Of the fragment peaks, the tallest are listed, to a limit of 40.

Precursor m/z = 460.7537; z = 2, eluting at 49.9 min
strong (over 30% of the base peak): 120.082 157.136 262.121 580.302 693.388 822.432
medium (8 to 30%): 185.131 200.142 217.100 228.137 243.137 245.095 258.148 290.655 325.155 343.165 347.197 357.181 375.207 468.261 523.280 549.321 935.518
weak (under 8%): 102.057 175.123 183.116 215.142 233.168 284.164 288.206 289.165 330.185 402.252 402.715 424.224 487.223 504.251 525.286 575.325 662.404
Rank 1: MTLPFSPK
How sure: weak, 60%
Also possible: EELFNLR - very weak, 5%; something unlisted - very weak, 35%
More than one sequence is compatible with the scan.
Measured neutral mass: 919.493 Da
Matched peaks (first sequence): y5 575.325; imm. F 120.082

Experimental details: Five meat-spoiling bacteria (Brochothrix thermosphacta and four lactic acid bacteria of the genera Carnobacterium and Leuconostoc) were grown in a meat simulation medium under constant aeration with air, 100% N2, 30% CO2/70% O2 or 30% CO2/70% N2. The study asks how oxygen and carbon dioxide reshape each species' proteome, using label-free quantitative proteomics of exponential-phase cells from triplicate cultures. Proteins were digested with trypsin. Note that the data were acquired on Q Exactive HF-X with HCD fragmentation.